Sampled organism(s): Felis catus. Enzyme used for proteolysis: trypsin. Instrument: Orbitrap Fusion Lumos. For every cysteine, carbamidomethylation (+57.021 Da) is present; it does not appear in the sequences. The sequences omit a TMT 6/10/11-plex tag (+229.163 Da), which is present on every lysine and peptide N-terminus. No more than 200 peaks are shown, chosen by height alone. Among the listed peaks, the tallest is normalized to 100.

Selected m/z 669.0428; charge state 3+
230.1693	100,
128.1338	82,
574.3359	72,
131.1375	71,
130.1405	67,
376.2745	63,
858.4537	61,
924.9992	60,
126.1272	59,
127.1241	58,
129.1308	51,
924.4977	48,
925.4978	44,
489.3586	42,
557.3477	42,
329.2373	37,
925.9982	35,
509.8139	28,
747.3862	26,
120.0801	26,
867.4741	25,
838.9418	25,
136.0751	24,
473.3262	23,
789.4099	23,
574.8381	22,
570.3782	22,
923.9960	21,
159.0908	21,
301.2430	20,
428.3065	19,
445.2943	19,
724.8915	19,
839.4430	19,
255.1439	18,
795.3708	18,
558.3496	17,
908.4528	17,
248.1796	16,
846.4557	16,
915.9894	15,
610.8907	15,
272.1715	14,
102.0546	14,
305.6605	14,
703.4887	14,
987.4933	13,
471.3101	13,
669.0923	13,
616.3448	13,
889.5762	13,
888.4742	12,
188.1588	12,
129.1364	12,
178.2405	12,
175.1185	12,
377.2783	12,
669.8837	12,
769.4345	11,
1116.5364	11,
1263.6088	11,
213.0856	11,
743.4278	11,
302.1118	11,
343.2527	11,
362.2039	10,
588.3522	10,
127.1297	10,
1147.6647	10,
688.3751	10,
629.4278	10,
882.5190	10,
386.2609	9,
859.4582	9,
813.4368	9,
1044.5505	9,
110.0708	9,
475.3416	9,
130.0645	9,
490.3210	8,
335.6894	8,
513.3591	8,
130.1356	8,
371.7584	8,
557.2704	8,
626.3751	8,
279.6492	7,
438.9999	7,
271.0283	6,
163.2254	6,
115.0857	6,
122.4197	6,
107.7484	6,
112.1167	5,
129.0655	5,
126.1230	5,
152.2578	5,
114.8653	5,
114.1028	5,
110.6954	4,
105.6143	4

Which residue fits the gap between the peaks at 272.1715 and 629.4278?
Gap of 357.2563 observed, consistent with residue mass 357.2579 for lysine (K) with a TMT 6/10/11-plex tag.

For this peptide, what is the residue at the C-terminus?
R (arginine).

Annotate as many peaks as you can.
- 102.0546: immonium E
- 120.0801: immonium F
- 126.1230: tag reporter
- 126.1272: tag reporter
- 127.1241: tag reporter
- 127.1297: tag reporter
- 128.1338: tag reporter
- 129.1308: tag reporter
- 129.1364: tag reporter
- 130.1356: tag reporter
- 130.1405: tag reporter
- 131.1375: tag reporter
- 159.0908: immonium W
- 175.1185: y1
- 230.1693: cleaved tag
- 255.1439: y2-NH3
- 272.1715: y2
- 301.2430: a1
- 302.1118: int(WD)
- 329.2373: b1
- 371.7584: y4 2+
- 428.3065: b2
- 445.2943: y5 2+
- 509.8139: y6 2+
- 557.3477: b3
- 558.3496: b3 isotope
- 574.3359: y7 2+
- 574.8381: y7 2+ isotope
- 629.4278: y3
- 724.8915: y9 2+
- 743.4278: b4
- 789.4099: y10 2+
- 838.9418: y11 2+
- 839.4430: y11 2+ isotope
- 858.4537: b5
- 859.4582: b5 isotope
- 867.4741: b10 2+
- 889.5762: y5
- 987.4933: b6
- 1116.5364: b7
- 1147.6647: y7
- 1263.6088: b8

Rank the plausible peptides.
{"VVEWDEEFLKPR": "99%"}
Probable second peptide in the scan: DASLMVTNDGATILK/3 at m/z 669.71, with y1 376.2745, y2 489.3586, b4 616.3448, y4 703.4887, b5 747.3862, b6 846.4557